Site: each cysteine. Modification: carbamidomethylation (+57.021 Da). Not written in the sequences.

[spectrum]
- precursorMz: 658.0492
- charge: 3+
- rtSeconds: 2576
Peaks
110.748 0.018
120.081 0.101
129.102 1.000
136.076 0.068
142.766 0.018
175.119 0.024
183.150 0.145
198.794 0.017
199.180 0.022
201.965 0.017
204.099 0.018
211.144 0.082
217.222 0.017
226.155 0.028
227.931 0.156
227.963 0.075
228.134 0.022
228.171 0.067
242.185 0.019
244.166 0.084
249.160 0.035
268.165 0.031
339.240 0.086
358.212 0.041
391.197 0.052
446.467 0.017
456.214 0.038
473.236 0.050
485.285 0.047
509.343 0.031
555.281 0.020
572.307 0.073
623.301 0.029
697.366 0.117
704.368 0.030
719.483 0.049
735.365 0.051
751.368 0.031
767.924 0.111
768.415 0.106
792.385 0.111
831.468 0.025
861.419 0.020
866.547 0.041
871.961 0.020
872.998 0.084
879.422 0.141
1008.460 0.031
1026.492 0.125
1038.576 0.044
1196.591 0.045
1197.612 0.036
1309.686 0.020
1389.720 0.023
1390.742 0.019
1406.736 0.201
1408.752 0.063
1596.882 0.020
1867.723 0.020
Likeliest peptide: VKPIKPLGIFSGYVDNPK (prob. 0.99)
PTMs: none | Monoisotopic mass: 1971.1193 Da | Backbone bonds with an ion: 13 of 17 | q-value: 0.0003 | Source protein: medium-chain acyl-CoA ligase (ACSM2A, A0A0P6J0N2) | Position in protein: 415-432 | Precursor neutral mass: 1971.126 Da | Stretches of unproven order: V1-K2, P3-I4, G8-I9, P17-K18
Annotation: 129.102 (y1-H2O); 1406.736 (y13); 879.422 (y8); 1026.492 (y9); 792.385 (y7); 767.924 (y14++); 120.081 (imm. F); 339.240 (KPI internal); 244.166 (y2); 872.998 (y16++); 211.144 (b2-NH3); 572.307 (y5); 136.076 (imm. Y); 228.171 (b2); 735.365 (y6); 473.236 (y4); 1196.591 (y11); 358.212 (y3); 456.214 (y4-NH3); 1008.460 (y9-H2O); 268.165 (PLG internal); 226.155 (y2-H2O); 1389.720 (y13-NH3); 555.281 (y5-NH3); 1309.686 (y12); 861.419 (y8-H2O)

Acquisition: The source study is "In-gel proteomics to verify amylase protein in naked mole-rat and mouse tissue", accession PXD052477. Species in the dataset: Mus musculus and Heterocephalus glaber. The digesting enzyme was trypsin. How were the spectra acquired? On Orbitrap Exploris 480, using HCD.